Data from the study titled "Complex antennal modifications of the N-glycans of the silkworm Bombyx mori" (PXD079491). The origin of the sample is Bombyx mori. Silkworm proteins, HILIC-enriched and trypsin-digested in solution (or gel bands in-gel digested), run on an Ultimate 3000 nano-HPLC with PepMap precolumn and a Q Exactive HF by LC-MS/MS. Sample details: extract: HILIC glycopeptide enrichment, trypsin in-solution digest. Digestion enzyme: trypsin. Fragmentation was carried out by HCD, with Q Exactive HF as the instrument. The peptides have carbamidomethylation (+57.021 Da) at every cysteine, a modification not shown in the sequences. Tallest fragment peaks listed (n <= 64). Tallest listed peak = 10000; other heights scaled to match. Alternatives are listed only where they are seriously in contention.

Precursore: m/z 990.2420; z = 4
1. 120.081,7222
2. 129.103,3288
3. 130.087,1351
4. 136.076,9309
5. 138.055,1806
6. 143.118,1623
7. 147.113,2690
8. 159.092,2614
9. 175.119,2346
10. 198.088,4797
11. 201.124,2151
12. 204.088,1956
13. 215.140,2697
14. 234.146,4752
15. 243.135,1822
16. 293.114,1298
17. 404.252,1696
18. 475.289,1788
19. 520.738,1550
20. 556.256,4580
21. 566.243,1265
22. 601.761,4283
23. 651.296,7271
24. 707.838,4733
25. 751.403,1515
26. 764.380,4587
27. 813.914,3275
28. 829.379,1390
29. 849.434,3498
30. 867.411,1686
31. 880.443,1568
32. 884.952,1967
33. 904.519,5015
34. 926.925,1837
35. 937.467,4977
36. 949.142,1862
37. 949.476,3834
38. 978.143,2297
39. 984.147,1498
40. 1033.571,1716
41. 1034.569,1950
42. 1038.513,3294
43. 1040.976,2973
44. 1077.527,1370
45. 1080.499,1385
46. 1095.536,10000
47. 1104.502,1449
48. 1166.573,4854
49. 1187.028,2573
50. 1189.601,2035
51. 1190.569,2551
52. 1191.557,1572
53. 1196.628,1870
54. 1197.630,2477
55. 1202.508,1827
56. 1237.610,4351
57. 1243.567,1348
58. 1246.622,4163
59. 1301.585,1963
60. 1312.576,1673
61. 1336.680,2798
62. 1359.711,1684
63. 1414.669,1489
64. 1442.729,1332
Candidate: GPHNCHVSLTTHPAEVDPMYEIIIGGWENTQSVIR
Conf.: 60%
Interpreted peaks:
y1 175.119
y10 1189.601
y11 1246.622
y12 1359.711
b17++ 926.925
b19++ 1040.976
b21++ 1187.028
b22++ 1243.567
b22+++ 829.379
imm Y 136.076
imm W 159.092